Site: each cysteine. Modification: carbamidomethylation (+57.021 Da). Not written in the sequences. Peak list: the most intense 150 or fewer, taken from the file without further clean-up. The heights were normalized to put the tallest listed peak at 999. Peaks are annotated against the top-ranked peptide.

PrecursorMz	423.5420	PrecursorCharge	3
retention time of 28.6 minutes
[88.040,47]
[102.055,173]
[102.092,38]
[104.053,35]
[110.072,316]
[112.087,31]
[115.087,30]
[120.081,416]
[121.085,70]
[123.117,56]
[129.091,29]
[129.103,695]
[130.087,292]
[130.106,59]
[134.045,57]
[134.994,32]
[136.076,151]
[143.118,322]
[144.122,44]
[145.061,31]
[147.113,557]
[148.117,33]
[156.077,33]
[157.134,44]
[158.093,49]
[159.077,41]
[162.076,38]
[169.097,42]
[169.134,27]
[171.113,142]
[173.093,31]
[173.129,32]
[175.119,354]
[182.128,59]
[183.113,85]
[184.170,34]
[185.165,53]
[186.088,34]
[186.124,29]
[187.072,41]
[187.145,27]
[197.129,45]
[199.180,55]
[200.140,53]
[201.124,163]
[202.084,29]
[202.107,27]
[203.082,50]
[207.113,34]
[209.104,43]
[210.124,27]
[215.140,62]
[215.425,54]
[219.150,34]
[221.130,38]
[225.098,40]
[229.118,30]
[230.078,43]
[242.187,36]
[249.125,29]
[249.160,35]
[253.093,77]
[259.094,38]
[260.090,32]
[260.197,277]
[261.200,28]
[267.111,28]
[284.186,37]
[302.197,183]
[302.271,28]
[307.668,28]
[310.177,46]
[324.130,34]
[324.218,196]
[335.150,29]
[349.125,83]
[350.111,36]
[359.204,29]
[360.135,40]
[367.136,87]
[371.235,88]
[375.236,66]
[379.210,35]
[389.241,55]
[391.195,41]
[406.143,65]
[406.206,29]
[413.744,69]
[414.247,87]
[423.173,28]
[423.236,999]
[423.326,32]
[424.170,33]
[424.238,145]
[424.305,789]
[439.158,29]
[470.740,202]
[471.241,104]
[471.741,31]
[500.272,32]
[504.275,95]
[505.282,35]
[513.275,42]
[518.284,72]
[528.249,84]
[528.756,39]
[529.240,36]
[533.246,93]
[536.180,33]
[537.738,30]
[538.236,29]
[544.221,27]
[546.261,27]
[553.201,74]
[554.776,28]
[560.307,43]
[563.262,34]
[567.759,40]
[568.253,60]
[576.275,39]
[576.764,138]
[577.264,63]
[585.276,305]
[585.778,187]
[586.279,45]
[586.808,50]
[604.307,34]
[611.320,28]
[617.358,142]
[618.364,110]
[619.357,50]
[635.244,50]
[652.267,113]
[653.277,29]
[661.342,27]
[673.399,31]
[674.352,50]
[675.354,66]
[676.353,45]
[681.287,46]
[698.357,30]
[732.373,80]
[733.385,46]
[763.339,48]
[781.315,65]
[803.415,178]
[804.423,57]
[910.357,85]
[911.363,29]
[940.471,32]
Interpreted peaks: 147.113 = y(1) +K; 260.197 = y(2) +L; 389.241 = y(3) +E; 518.284 = y(4) +E; 617.358 = y(5) +V; 732.373 = y(6) +D; 803.415 = y(7) +A; 940.471 = y(8) +H; 470.740 = y(8)^2; 528.249 = y(9)^2 +D; 585.276 = y(10)^2 +N; 652.267 = b(6); 129.103 = y(1)-H2O; 130.087 = y(1)-NH3; 242.187 = y(2)-H2O; 371.235 = y(3)-H2O; 500.272 = y(4)-H2O; 576.275 = y(10)-H2O^2; 576.764 = y(10)-NH3^2; 635.244 = b(6)-NH3; 186.124 = a(2); 324.130 = int DHA; 367.136 = int NDH; 439.158 = int DHAD; 88.040 = imm. D; 102.055 = imm. E; 110.072 = imm. H; 130.106 = y(1)-H2O iso1; 148.117 = y(1) iso1; 261.200 = y(2) iso1; 471.241 = y(8)^2 iso1; 471.741 = y(8)^2 iso2; 577.264 = y(10)-NH3^2 iso1; 585.778 = y(10)^2 iso1; 586.279 = y(10)^2 iso2; 618.364 = y(5) iso1; 804.423 = y(7) iso1
First choice: VNDHADVEELK (very strong, 99%)
PTMs: none
Error: -0.2 ppm
Matched intensity: 37%
Bonds covered: 10 of 10
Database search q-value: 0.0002
From protein: ornithine carbamoyltransferase (OTC, D8LLH5)
Taxon: Ectocarpus siliculosus
Residues the ladder does not order: none

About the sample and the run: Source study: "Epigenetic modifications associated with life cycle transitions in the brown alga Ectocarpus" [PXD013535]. Sample: Ectocarpus siliculosus. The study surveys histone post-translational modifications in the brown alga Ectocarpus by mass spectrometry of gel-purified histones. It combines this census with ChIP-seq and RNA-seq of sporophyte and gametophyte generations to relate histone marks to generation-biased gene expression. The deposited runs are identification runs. Protease: trypsin. Instrument: Q Exactive HF-X (fragmentation by HCD).